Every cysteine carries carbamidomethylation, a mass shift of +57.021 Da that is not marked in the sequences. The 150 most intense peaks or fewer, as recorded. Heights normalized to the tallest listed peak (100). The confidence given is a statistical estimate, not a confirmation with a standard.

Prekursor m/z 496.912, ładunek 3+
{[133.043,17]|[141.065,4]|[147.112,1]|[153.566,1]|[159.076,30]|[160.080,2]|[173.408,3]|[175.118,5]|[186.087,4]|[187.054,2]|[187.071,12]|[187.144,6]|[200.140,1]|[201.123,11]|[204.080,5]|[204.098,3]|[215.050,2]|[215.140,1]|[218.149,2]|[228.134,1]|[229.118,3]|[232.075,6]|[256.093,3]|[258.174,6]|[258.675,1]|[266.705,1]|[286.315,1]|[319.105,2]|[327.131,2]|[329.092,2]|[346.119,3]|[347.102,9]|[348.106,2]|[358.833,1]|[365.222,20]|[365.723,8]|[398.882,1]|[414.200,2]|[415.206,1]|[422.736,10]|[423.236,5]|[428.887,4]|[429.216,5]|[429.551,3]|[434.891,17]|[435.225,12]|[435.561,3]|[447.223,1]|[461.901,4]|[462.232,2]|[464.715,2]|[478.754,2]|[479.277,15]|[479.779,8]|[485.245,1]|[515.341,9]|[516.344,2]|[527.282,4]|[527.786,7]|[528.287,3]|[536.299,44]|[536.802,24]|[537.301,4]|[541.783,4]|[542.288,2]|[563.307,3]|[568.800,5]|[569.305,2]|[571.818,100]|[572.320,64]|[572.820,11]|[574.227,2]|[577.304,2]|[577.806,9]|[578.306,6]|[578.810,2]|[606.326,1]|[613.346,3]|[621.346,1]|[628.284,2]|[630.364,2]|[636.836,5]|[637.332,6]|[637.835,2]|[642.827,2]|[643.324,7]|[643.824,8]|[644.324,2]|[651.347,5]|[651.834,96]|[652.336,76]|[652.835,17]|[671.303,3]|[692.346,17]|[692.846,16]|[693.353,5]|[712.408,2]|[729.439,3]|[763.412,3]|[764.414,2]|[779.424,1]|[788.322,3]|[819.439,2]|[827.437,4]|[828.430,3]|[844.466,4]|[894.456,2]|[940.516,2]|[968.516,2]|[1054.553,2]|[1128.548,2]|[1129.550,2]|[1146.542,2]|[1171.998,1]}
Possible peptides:
1) DACANLDVDALRR (very strong, 99%)
PTMs: only the fixed ones | Theoretical neutral mass: 1487.7151 Da | Intensity explained: 79% | Bond coverage: 9 of 12 | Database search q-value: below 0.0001 | Precursor neutral mass: 1487.714 Da
Peak identities:
571.818: y10^2
651.834: y11^2
652.336: y11^2 iso1
572.320: y10^2 iso1
536.299: y9^2
159.076: a2
536.802: y9^2 iso1
365.222: y6^2
133.043: imm(C(cam))
652.835: y11^2 iso2
434.891: y11^3
479.277: y8^2
187.071: b2
435.225: y11^3 iso1
201.123: int. LD-CO
572.820: y10^2 iso2
422.736: y7^2
347.102: b3
515.341: y4
643.824: y11-NH3^2 iso1
365.723: y6^2 iso1
479.779: y8^2 iso1
527.786: y9-NH3^2
643.324: y11-NH3^2
232.075: int. AC
258.174: y4^2
175.118: y1
204.080: int. AC-CO
423.236: y7^2 iso1
827.437: y7-NH3
186.087: int. AN
537.301: y9^2 iso2
844.466: y7
729.439: y6
229.118: int. LD
346.119: int. CAN
435.561: y11^3 iso2
563.307: y10-NH3^2
528.287: y9-NH3^2 iso1
613.346: y5-NH3
160.080: a2 iso1
516.344: y4 iso1
329.092: b3-H2O
712.408: y6-NH3
644.324: y11-NH3^2 iso2
642.827: y11-H2O^2
414.200: int. ANLD
940.516: y8-NH3
348.106: b3 iso1
319.105: a3
630.364: y5
200.140: int. NL-CO
258.675: y4^2 iso1
228.134: int. NL

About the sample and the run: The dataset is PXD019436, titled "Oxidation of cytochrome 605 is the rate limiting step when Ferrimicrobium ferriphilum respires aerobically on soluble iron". The specimen is from Ferrimicrobium acidiphilum DSM 19497. The sample: strain: DSM 19497; material: cells. Protein cleavage by trypsin. Instrument and fragmentation method: Orbitrap Fusion, HCD.